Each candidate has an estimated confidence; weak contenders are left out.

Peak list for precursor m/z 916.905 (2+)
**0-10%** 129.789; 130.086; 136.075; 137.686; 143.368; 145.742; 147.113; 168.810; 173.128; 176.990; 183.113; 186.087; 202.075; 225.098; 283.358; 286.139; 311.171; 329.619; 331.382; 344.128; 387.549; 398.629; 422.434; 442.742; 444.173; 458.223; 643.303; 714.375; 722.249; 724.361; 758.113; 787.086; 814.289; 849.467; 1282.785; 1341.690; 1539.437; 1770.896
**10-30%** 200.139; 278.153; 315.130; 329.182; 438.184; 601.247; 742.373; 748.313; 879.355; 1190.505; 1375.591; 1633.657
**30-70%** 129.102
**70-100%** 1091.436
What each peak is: y1 = 147.113, y2 = 278.153, y3 = 438.184, y4 = 601.247, y5 = 748.313, y6 = 879.355, y8 = 1091.436, y9 = 1190.505, y11 = 1375.591, y13 = 1633.657, b2 = 200.139, b3 = 329.182, b4 = 458.223, b6 = 643.303, b7 = 742.373, y1-18 = 129.102, y1-17 = 130.086, b2-17 = 183.113, b3-18 = 311.171, b7-18 = 724.361, a7 = 714.375, int. GQ = 186.087, int. EGQ = 315.130, int. PDM = 344.128, int. EEGQ = 444.173, int. PDMFYC[+57.0215] = 814.289, Y immonium = 136.075
Peptide candidates:
  AKEEGQVPDMFYC[+57.0215]MK (0.99)
Mods: carbamidomethylation on C13
Calculated mass: 1831.7943 Da
Intensity explained: 74%
Neutral mass: 1831.795 Da
Stretches of unproven order: A1-K2, G5-Q6, P8-D9

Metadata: Species sampled: Dicentrarchus labrax. Cleaved with trypsin. Instrument of acquisition: Q Exactive.